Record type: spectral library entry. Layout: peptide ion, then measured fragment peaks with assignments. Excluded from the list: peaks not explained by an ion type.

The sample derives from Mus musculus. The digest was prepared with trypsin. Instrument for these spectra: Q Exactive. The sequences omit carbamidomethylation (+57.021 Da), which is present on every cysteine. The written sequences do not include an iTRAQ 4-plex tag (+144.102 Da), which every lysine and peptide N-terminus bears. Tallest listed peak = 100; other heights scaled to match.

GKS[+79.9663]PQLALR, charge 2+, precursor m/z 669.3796
112.087 8 imm R-NH3
145.109 8 tag ion
158.093 7 y1-NH3
174.134 3 a1
175.119 41 y1
202.130 4 b1
226.119 4 PQ internal
271.176 2 y2-NH3
288.204 4 y2
359.240 4 y3
384.734 11 b5-H3PO4++
441.276 13 b6-H3PO4++
446.333 8 a2
472.325 3 y4
474.328 7 b2
476.795 10 b7-H3PO4++
533.339 3 b8-H3PO4++
543.349 27 b3-H3PO4
620.393 100 parent-H3PO4++
640.400 3 b4-H3PO4
697.436 35 y6
766.455 9 y7-H3PO4
768.461 2 b5-H3PO4
952.577 3 b7-H3PO4
1065.671 3 b8-H3PO4
Estimated probability: 99%

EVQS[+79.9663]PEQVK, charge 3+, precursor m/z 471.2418
101.071 15 imm Q
102.055 5 imm E
145.109 20 tag ion
246.156 4 a1
274.152 30 b1
291.215 100 y1
345.225 4 a2
373.220 37 b2
390.284 50 y2
500.332 16 y3-H2O
501.280 20 b3
501.316 46 y3-NH3
518.341 5 y3
570.302 23 b4-H3PO4
629.374 22 y4-H2O
796.397 4 b6-H3PO4
Estimated probability: 99%

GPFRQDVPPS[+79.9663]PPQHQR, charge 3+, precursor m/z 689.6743
110.072 7 imm H
112.087 6 imm R-NH3
145.109 6 tag ion
174.135 3 a1
175.119 29 y1
195.113 2 PP internal
202.128 3 b1
301.680 3 b4++
303.177 8 y2
365.709 2 b5++
381.704 8 y6++
414.217 3 b6-H2O++
416.215 10 y7-H3PO4++
423.223 100 b6++
460.230 2 PPQH internal
472.757 7 b7++
513.268 3 y9-H3PO4++
521.284 8 b8++
590.283 2 y14+++
657.009 7 parent-H3PO4+++
665.348 19 y5
745.372 6 y6-NH3
762.400 29 y6
828.412 10 b6-NH3
831.421 6 y7-H3PO4
845.439 39 b6
928.477 18 y8-H3PO4
944.506 7 b7
1025.524 6 y9-H3PO4
1124.591 8 y10-H3PO4
Estimated probability: 99%